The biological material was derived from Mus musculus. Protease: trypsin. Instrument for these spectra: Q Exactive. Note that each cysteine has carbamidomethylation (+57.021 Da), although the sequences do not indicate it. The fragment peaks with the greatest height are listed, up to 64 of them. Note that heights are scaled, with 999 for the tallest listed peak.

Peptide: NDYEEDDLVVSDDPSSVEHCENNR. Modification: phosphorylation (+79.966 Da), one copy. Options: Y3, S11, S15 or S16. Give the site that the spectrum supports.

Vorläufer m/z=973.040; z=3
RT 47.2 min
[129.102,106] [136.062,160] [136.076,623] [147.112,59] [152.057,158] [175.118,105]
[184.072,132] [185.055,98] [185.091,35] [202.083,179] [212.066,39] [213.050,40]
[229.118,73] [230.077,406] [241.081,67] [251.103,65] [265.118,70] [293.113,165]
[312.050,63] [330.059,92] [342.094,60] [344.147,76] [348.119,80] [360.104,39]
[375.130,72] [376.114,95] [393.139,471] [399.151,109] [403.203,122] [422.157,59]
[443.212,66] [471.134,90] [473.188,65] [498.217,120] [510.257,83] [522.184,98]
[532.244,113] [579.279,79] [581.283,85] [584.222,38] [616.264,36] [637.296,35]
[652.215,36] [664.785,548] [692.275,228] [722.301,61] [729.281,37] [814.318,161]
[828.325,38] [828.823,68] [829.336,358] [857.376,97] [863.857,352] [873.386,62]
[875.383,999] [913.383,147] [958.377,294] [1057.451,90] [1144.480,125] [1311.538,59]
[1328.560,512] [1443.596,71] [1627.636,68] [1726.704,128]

The modification lies on S11, hence NDYEEDDLVVS(ph)DDPSSVEHCENNR. Take y11^2 at 664.785, y11 at 1328.560 and y12 at 1443.596: this evidence fits S11 and not S15. Ion(s) y11^2 at 664.785, y9 at 1144.480 and y11 at 1328.560: match for S11, no match for S16. A modification at S11 accounts for b3 at 393.139 and b4 at 522.184, whereas one at Y3 does not.

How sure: very high
Explained peaks: 136.076 imm Y, 175.118 y1, 185.091 PS internal, 202.083 a2, 212.066 b2-H2O, 213.050 b2-NH3, 229.118 DL internal, 230.077 b2, 265.118 YE-CO internal, 293.113 YE internal, 342.094 EDD-H2O internal, 344.147 DDL internal, 360.104 EDD internal, 375.130 b3-H2O, 376.114 b3-NH3, 393.139 b3, 403.203 y3, 422.157 YEE internal, 443.212 DDLV internal, 473.188 EDDL internal, 522.184 b4, 532.244 y4, 616.264 y10^2, 637.296 PSSVEH internal, 664.785 y11^2, 692.275 y5, 722.301 y12^2, 814.318 y14-H3PO4^2, 829.336 y6, 863.857 y15-H3PO4^2, 913.383 y16-H3PO4^2, 958.377 y7, 1057.451 y8, 1144.480 y9, 1311.538 y11-NH3, 1328.560 y11, 1443.596 y12, 1627.636 y14-H3PO4, 1726.704 y15-H3PO4